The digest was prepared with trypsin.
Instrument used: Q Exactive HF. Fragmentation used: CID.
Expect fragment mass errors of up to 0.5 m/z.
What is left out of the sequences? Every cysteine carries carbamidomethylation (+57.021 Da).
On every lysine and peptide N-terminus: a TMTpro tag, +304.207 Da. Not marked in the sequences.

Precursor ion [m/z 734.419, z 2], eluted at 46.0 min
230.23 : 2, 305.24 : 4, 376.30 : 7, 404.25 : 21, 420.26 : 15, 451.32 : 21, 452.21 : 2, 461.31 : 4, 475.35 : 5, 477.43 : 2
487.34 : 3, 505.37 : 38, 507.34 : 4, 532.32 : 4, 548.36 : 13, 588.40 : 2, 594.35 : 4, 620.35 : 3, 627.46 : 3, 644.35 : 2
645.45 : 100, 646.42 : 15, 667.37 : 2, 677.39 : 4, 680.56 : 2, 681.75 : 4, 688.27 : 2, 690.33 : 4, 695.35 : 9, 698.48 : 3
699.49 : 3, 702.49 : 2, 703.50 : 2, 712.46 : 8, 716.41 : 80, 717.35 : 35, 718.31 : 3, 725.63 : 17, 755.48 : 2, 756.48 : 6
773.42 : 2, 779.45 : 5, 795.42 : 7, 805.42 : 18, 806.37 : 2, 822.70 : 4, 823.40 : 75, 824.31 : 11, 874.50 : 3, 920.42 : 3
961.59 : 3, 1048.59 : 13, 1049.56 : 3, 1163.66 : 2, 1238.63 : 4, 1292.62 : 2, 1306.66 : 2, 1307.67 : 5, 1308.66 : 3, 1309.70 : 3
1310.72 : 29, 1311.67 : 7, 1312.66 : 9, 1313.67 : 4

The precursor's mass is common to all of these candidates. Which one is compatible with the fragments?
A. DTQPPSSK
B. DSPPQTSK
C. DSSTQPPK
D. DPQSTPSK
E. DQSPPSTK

Result: C, DSSTQPPK. Looking at matched b and y ions, we get 3 for A, 5 for B, 13 for C, 5 for D and 5 for E.

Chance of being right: 0.99
Assigned peaks: 420.26 b1 | 451.32 y1 | 452.21 y1 M+1 | 507.34 b2 | 548.36 y2 | 594.35 b3 | 627.46 y3-H2O | 645.45 y3 | 646.42 y3 M+1 | 677.39 b4-H2O | 695.35 b4 | 725.63 parent-H2O(2+) | 755.48 y4-H2O | 756.48 y4-NH3 | 795.42 a5 | 805.42 b5-H2O | 823.40 b5 | 824.31 b5 M+1 | 874.50 y5 | 920.42 b6 | 961.59 y6 | 1048.59 y7 | 1049.56 y7 M+1